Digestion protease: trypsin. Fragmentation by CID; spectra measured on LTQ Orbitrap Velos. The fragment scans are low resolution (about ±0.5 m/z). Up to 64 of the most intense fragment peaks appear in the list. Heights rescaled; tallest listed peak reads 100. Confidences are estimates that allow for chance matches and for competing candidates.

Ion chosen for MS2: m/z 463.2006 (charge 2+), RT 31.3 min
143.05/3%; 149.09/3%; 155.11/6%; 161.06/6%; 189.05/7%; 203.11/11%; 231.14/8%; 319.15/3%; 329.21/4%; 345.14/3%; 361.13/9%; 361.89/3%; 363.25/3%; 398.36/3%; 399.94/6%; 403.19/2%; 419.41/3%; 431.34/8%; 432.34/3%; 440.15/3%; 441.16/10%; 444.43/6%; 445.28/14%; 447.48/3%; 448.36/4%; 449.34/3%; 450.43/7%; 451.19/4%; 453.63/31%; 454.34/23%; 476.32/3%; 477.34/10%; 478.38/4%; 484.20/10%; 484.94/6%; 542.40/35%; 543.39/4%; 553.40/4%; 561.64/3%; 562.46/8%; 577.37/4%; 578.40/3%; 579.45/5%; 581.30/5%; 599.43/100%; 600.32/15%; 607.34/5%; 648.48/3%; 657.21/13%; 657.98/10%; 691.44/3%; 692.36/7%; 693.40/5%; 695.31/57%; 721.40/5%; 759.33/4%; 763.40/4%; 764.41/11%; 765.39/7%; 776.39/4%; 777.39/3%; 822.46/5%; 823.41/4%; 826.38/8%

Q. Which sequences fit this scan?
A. VMNMMGDK
Assignment confidence: confident, 99%

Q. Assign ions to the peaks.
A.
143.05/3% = n/a; 149.09/3% = n/a; 155.11/6% = n/a; 161.06/6% = n/a; 189.05/7% = n/a; 203.11/11% = a2; 231.14/8% = b2; 319.15/3% = y3; 329.21/4% = n/a; 345.14/3% = b3; 361.13/9% = n/a; 361.89/3% = n/a; 363.25/3% = n/a; 398.36/3% = n/a; 399.94/6% = n/a; 403.19/2% = n/a; 419.41/3% = n/a; 431.34/8% = n/a; 432.34/3% = n/a; 440.15/3% = n/a; 441.16/10% = n/a; 444.43/6% = n/a; 445.28/14% = n/a; 447.48/3% = n/a; 448.36/4% = n/a; 449.34/3% = n/a; 450.43/7% = n/a; 451.19/4% = n/a; 453.63/31% = n/a; 454.34/23% = prec-H2O²⁺; 476.32/3% = b4; 477.34/10% = n/a; 478.38/4% = n/a; 484.20/10% = n/a; 484.94/6% = n/a; 542.40/35% = n/a; 543.39/4% = n/a; 553.40/4% = n/a; 561.64/3% = n/a; 562.46/8% = n/a; 577.37/4% = n/a; 578.40/3% = n/a; 579.45/5% = n/a; 581.30/5% = y5; 599.43/100% = n/a; 600.32/15% = n/a; 607.34/5% = b5; 648.48/3% = n/a; 657.21/13% = n/a; 657.98/10% = n/a; 691.44/3% = n/a; 692.36/7% = n/a; 693.40/5% = n/a; 695.31/57% = y6; 721.40/5% = n/a; 759.33/4% = n/a; 763.40/4% = n/a; 764.41/11% = n/a; 765.39/7% = n/a; 776.39/4% = n/a; 777.39/3% = n/a; 822.46/5% = n/a; 823.41/4% = n/a; 826.38/8% = y7

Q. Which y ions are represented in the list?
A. y3, y5, y6 and y7.

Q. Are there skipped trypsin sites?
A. Count: 0.